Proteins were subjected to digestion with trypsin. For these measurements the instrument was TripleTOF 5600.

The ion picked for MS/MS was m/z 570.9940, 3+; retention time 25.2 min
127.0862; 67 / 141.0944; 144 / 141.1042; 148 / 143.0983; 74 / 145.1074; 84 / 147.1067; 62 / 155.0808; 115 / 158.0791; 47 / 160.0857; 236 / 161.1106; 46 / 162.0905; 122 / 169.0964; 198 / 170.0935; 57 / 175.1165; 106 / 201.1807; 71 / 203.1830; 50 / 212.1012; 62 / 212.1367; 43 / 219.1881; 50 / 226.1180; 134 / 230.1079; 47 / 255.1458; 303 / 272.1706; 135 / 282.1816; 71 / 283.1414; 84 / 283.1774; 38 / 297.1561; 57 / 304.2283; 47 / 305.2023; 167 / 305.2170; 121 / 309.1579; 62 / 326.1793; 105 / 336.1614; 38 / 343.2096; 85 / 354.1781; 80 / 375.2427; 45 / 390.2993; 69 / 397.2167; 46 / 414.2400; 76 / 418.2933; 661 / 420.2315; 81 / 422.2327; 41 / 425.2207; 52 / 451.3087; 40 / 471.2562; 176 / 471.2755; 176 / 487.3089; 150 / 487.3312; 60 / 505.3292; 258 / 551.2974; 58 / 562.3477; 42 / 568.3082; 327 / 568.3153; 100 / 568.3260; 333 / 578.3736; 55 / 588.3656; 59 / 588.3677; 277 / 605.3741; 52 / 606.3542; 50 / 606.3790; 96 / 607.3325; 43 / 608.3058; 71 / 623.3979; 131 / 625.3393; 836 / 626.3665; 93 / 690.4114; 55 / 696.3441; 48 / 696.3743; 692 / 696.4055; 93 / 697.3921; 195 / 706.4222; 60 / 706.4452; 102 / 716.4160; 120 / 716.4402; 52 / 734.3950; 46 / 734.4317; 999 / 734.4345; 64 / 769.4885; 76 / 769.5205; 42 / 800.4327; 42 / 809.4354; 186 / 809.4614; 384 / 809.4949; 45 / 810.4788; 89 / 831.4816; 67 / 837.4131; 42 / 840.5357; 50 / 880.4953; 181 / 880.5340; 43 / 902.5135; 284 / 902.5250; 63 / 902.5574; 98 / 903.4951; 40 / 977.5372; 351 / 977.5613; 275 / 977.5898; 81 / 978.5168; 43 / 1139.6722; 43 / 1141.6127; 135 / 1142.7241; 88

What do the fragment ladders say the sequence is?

Given a precursor m/z of 570.9940 and a charge of 3+, the neutral mass equals 1709.960 Da.

Here is the y series, read from the C-terminus and starting from water plus a proton (19.018):
y1 175.1165: +156.0987 = R
y2 272.1706: +97.0541 = P
y3 343.2096: +71.0390 = A
y4 414.2400: +71.0304 = A
y5 471.2755: +57.0355 = G
y6 568.3153: +97.0398 = P
y7 625.3393: +57.0240 = G
y8 696.3743: +71.0350 = A
y9 809.4614: +113.0871 = L/I
y10 880.4953: +71.0339 = A
y11 977.5613: +97.0660 = P
Last y -> MH+ (whole peptide): 733.41 = a stretch of undetermined residues

The b ions, taken from the N-terminus, build up from a proton (1.007):
b1 418.2933: +417.2860 = L/I with the terminal +304.21
b2 505.3292: +87.0359 = S
b3 606.3790: +101.0498 = T
b4 734.4345: +128.0555 = Q
b5 831.4816: +97.0471 = P
b6 902.5250: +71.0434 = A

Peptide: (itraq8)-LSTQPALAGPGAAPR | calculated mass: 1709.973 Da. The steps do not tell L from I, so the letters chosen there are not shown by the ladders.

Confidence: 99%
Annotated peaks: 625.3393 is y7; 696.3743 is y8; 418.2933 is b1; 809.4614 is y9; 255.1458 is y2-NH3; 977.5613 is y11; 505.3292 is b2; 169.0964 is internal-PA; 880.4953 is y10; 471.2755 is y5; 487.3089 is b2-H2O; 272.1706 is y2; 226.1180 is internal-QP; 716.4160 is b4-H2O; 155.0808 is internal-GP; 175.1165 is y1; 326.1793 is y3-NH3; 568.3153 is y6; 606.3790 is b3; 343.2096 is y3; 283.1414 is internal-AGPG; 414.2400 is y4; 282.1816 is internal-PAL; 608.3058 is y7-NH3; 390.2993 is a1; 127.0862 is internal-GP-CO; 831.4816 is b5; 734.4345 is b4; 902.5250 is b6; 212.1012 is internal-GPG; 588.3656 is b3-H2O; 551.2974 is y6-NH3; 297.1561 is internal-QPA; 578.3736 is a3; 397.2167 is y4-NH3